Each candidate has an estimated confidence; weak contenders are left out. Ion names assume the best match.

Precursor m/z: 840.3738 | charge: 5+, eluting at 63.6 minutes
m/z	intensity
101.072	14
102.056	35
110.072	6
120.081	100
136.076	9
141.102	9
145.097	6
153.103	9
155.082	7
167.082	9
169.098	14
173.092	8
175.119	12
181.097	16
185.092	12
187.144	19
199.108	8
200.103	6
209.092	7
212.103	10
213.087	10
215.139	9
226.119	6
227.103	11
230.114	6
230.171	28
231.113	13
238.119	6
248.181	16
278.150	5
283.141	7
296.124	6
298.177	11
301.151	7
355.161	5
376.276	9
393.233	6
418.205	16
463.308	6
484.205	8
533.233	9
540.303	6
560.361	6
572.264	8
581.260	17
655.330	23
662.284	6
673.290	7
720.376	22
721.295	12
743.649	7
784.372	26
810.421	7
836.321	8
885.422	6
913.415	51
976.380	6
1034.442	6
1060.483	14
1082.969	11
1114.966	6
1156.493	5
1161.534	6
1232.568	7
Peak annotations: immonium Q = 101.072 | immonium E = 102.056 | immonium F = 120.081 | immonium Y = 136.076 | int(TA-CO) = 145.097 | int(TA-H2O) = 155.082 | int(TA) = 173.092 | y_1 = 175.119 | int(TI-CO) = 187.144 | int(PE-CO) = 199.108 | int(AQ) = 200.103 | int(PE-H2O) = 209.092 | int(QT-H2O) = 212.103 | int(TI) = 215.139 | int(PE) = 227.103 | int(QT) = 230.114 | intact tag = 230.171 | int(TAQ-H2O) = 283.141 | int(TAQ) = 301.151 | b_1 = 393.233 | y_3 = 418.205 | y_4 = 533.233 | b_2 = 540.303 | b_3 = 655.330 | y_6 = 721.295 | y_17 3+ = 743.649 | b_4 = 784.372 | y_7 = 836.321 | a_5 = 885.422 | b_5 = 913.415 | y_9-CH4SO = 976.380 | b_6 = 1060.483 | y_17-CH4SO 2+ = 1082.969 | y_17 2+ = 1114.966 | y_18-H3PO4 2+ = 1156.493 | b_7 = 1161.534 | b_8 = 1232.568
Proposed peptides:
#1 [+229.1629]-YFDEEFTAQTITIT[+79.9663]PPEK[+229.1629]YDDDGM[+15.9949]DGMDNER: 85%
#2 [+229.1629]-YFDEEFTAQT[+79.9663]ITITPPEK[+229.1629]YDDDGM[+15.9949]DGMDNER: 5%
#3 [+229.1629]-YFDEEFTAQTIT[+79.9663]ITPPEK[+229.1629]YDDDGM[+15.9949]DGMDNER: 5%
Elemental formula: C172[13C]8H268N39[15N]2O68PS2 | Calculated mass: 4196.8161 Da | Mass error: +3.9 ppm | Share of listed intensity explained: 68% | Cleavages seen: 14 of 30 | Protein match: RAC-gamma serine/threonine-protein kinase (Akt3, Q9WUA6) | Taxon: Mus musculus | Residues the ladder does not order: Q9-T14, P15-M24, G26-M27, N29-E30

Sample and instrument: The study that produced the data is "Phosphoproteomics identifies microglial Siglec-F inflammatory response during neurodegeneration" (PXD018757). Sample source (organism): Mus musculus. Sample conditions: method: TMT labelled, phosphopeptide enrichment, LC-MS/MS. Digested with trypsin. Dissociation method: HCD.